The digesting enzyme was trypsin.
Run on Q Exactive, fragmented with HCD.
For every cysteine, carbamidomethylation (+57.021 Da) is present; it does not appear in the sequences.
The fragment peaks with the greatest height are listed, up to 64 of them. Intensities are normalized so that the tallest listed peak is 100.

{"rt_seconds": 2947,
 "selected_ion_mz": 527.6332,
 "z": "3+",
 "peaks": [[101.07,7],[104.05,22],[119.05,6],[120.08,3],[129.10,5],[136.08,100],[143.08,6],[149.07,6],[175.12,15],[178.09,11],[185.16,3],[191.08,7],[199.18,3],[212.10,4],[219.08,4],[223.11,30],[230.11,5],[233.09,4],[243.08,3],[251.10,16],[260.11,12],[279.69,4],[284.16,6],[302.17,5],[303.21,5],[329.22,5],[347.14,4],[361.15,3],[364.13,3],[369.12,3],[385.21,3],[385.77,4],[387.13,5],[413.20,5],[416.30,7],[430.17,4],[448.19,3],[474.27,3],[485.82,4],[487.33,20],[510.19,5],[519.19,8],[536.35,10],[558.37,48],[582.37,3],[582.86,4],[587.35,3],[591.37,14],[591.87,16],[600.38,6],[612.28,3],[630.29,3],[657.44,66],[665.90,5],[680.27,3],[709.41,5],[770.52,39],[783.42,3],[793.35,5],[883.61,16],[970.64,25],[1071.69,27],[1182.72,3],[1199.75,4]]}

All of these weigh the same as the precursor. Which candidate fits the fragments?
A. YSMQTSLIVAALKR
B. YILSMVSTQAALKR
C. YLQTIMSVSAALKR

A, that is, YSMQTSLIVAALKR. Count the b and y ions that match: 20 for A, 7 for B and 7 for C.

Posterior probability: 99%
Fragment ions:
101.07 → Imm-Q
104.05 → Imm-M
136.08 → Imm-Y
143.08 → int AA
175.12 → y1
191.08 → int SM-CO
212.10 → int QT-H2O
219.08 → int SM
223.11 → a2
230.11 → int QT
233.09 → b2-H2O
251.10 → b2
260.11 → int MQ
279.69 → y5²⁺
284.16 → int TSL-H2O
302.17 → int TSL
303.21 → y2
329.22 → y6²⁺
347.14 → int SMQ
361.15 → int MQT
364.13 → b3-H2O
385.77 → y7²⁺
416.30 → y3
448.19 → int SMQT
485.82 → y9²⁺
487.33 → y4
536.35 → y10²⁺
558.37 → y5
591.37 → y11-H2O²⁺
591.87 → y11-NH3²⁺
600.38 → y11²⁺
657.44 → y6
665.90 → y12²⁺
680.27 → b6-H2O
709.41 → y13²⁺
770.52 → y7
793.35 → b7-H2O
883.61 → y8
970.64 → y9
1071.69 → y10
1182.72 → y11-NH3
1199.75 → y11